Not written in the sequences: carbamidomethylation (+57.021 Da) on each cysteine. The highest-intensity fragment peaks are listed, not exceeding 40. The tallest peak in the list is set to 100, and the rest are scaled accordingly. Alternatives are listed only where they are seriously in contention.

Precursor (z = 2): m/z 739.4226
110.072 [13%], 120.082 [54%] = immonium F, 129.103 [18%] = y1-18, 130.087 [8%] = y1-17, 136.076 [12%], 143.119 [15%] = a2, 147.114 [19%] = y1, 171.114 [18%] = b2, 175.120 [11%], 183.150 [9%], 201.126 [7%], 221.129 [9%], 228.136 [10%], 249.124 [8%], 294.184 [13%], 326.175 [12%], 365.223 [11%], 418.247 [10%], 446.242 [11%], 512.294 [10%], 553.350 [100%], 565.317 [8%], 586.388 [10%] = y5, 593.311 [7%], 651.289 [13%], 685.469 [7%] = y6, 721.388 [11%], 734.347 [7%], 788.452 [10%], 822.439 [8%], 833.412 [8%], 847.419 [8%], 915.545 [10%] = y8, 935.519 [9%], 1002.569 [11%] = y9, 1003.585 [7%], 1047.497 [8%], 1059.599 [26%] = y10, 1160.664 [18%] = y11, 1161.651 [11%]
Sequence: VAFTGSTEVGK[Formyl]LIK
Confidence: 0.85
Could also be: another sequence or form [0.15]
Mods: formylation on K11 | Elemental formula: C67H112N16O21 | Monoisotopic mass: 1476.8188 Da | Error: +8.0 ppm | Share of listed intensity explained: 37% | Bond coverage: 8 of 13 | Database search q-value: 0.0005 | From protein: Aldehyde dehydrogenase 1A1 (ALDH1A1, P00352) | Location: 242-255 | Species: Homo sapiens | Measured neutral mass: 1476.831 Da | Residues whose order the peaks leave open: V1-A2, T7-E8, G10-I13

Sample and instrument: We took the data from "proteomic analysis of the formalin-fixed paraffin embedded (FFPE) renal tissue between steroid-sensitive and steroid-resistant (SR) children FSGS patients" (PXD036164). Material from Homo sapiens was analysed. Recorded for this sample: material: kidney biopsy, formalin-fixed paraffin-embedded; clinical group: focal segmental glomerulosclerosis (children). enzyme=trypsin. Peptides were fragmented with HCD and the spectra were recorded on Q Exactive HF.